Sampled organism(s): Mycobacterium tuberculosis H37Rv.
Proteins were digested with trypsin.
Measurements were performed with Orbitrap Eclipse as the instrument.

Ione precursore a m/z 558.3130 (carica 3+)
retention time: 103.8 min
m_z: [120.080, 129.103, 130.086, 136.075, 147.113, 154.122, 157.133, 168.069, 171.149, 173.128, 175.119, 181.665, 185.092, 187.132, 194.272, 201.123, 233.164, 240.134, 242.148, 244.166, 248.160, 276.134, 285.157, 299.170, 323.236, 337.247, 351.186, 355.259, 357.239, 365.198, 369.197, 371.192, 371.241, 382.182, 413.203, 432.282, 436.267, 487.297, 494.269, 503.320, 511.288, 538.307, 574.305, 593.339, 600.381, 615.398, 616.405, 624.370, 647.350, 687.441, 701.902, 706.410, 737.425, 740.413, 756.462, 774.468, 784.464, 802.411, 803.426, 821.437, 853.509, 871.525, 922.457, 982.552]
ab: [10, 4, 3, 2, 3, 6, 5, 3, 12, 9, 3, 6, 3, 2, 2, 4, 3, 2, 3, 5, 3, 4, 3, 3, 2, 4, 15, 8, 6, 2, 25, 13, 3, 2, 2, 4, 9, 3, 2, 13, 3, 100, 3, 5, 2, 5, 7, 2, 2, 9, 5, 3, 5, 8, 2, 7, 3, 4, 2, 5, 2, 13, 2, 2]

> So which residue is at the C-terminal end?
That is lysine (K).

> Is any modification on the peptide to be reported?
No reportable modification.

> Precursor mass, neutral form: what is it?
The calculation (m/z − 1.00728) × 3 returns 1671.917 Da.

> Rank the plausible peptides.
AGIFQGVEPSAIAALTK
Estimated probability: 99%
Alternative assignments: nothing close

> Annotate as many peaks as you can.
y9: 871.525
y5: 503.320
immonium F: 120.080
y7: 687.441
y9++: 436.267
y6: 616.405
y8: 774.468
y4: 432.282
b8: 802.411
y1-H2O: 129.103
y1-NH3: 130.086
y2: 248.160
int(QGV): 285.157
y1: 147.113
b6: 574.305
int(PSAIAA): 511.288
b3: 242.148
y8-H2O: 756.462
y9-H2O: 853.509
y10-H2O: 982.552
int(VEPS): 413.203

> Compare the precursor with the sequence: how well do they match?
Referenced to the computed m/z of 558.3138, the error is -1.4 ppm.

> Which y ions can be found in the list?
y1, y2, y4, y5, y6, y7, y8 and y9.

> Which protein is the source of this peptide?
CRP-like cAMP-activated global transcriptional regulator (crp, P9WMH3), residues 8 to 24.